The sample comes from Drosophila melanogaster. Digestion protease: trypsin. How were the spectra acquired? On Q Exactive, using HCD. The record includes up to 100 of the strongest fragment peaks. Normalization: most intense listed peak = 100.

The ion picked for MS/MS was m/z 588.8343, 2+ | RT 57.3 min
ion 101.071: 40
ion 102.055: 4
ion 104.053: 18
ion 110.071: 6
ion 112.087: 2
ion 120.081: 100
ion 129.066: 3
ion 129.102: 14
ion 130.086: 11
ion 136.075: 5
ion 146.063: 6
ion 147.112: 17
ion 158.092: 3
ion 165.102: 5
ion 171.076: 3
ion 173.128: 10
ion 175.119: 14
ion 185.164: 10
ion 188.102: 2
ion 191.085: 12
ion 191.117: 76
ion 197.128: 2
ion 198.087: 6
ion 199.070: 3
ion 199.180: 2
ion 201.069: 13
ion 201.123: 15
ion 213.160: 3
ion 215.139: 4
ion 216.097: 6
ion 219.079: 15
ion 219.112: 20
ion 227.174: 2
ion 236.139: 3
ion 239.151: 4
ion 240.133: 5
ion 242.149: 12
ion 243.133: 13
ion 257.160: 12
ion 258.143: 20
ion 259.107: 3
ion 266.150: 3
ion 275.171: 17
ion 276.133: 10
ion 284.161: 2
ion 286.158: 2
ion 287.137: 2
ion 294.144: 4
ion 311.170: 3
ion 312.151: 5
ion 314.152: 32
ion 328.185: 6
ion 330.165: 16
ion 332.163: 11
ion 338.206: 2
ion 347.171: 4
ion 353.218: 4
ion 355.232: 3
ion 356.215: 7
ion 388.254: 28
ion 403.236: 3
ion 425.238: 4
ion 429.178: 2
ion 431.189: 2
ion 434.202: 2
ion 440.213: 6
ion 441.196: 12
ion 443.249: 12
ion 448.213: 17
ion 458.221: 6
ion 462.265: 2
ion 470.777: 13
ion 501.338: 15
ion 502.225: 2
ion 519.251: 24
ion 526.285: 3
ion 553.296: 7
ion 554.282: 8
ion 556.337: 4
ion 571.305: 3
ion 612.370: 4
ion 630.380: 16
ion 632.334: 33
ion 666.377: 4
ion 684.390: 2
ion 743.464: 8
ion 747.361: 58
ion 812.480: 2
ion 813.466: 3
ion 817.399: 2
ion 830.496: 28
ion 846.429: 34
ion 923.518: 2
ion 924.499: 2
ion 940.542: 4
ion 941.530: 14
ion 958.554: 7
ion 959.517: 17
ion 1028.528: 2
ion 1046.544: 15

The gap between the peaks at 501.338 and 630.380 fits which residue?
That is a gap of 129.042, so it matches glutamate (E) (residue mass 129.043).

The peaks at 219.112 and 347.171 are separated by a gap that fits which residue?
Here the gap is 128.059, a match for glutamine (Q) with its residue mass of 128.059.

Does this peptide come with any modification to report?
The answer is no.

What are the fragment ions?
imm Q at 101.071; imm E at 102.055; imm F at 120.081; y1-H2O at 129.102; y1-NH3 at 130.086; y1 at 147.112; a2 at 191.117; b2 at 219.112; y2-H2O at 257.160; y2-NH3 at 258.143; y2 at 275.171; internal SLE at 330.165; internal LEI-H2O at 338.206; b3 at 347.171; internal ILQ at 355.232; internal LEI at 356.215; y3 at 388.254; b4 at 434.202; internal SLEI at 443.249; internal QSLE at 458.221; y8-H2O++ at 470.777; y4 at 501.338; y5-H2O at 612.370; y5 at 630.380; y6 at 743.464; y7-H2O at 812.480; y7-NH3 at 813.466; y7 at 830.496; y8-H2O at 940.542; y8-NH3 at 941.530; y8 at 958.554

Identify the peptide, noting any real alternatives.
AFQSLEILQK
ID confidence: confident

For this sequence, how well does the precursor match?
Theoretical m/z = 588.8348, thus error = -0.8 ppm.